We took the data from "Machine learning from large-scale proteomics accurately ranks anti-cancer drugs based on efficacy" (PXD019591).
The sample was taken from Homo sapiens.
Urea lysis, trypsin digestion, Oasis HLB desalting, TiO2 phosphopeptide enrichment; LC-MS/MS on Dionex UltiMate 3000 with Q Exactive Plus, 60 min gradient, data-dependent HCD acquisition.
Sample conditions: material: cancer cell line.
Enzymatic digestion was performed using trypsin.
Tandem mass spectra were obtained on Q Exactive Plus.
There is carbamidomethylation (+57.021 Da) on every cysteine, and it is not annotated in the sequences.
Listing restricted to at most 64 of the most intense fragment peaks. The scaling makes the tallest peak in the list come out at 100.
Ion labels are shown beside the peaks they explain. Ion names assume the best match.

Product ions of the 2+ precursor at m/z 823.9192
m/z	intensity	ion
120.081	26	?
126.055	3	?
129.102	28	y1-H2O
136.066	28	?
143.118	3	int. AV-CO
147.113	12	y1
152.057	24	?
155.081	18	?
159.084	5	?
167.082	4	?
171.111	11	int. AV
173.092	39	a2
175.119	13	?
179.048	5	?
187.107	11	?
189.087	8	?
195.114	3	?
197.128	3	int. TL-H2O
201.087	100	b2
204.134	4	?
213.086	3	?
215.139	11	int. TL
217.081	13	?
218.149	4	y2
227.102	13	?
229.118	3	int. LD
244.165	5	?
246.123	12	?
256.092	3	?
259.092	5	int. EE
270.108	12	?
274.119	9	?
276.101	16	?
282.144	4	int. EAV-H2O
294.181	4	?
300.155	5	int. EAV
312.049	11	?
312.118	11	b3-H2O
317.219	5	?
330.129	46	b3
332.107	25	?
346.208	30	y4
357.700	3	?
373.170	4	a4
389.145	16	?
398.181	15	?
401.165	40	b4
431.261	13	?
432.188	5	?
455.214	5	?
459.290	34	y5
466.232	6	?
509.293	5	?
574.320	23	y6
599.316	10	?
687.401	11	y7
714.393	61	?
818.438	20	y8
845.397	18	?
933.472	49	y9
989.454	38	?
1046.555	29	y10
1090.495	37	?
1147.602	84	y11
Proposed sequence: AEEAVTLDMLDLGAAK (0.99)
Chemical formula: C70H119N17O26S | Calculated mass: 1645.8233 Da | Matched intensity: 54% | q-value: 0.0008 | From protein: ATP synthase F(1) complex subunit delta, mitochondrial (ATP5F1D, P30049) | Position in protein: 116-131 | Observed mass: 1645.824 Da | Termini: one end was not made by the enzyme | Residues the ladder does not order: A1-E2, G13-A14